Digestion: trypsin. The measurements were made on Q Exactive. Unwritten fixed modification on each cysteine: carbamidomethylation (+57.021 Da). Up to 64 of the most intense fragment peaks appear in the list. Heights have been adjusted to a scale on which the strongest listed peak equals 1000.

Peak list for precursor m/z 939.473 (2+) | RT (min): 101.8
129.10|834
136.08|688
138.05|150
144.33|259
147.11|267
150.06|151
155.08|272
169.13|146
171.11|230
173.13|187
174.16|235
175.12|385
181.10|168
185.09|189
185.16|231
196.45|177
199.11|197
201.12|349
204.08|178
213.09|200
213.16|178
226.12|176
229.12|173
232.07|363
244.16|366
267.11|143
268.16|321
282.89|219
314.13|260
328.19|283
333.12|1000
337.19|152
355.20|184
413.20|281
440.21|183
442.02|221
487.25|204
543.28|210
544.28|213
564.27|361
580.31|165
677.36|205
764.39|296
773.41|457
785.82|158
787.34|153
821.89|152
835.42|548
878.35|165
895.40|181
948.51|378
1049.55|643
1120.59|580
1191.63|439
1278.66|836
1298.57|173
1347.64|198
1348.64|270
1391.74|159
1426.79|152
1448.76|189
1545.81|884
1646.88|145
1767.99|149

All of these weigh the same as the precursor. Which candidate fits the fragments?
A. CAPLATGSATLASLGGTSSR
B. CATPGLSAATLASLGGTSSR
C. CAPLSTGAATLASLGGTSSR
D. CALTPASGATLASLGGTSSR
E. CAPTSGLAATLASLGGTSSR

Answer: B

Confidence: 99%
Fragment annotation: internal PG at 155.08 | internal GL at 171.11 | internal LS-CO at 173.13 | y1 at 175.12 | internal TP-H2O at 181.10 | internal TP at 199.11 | internal LS at 201.12 | a2 at 204.08 | b2 at 232.07 | internal PGL at 268.16 | b3 at 333.12 | internal PGLS at 355.20 | y6 at 564.27 | y7 at 677.36 | y8 at 764.39 | y17^2 at 773.41 | y9 at 835.42 | y10 at 948.51 | y11 at 1049.55 | y12 at 1120.59 | y13 at 1191.63 | y14 at 1278.66 | y15 at 1391.74 | y16 at 1448.76 | y17 at 1545.81 | y18 at 1646.88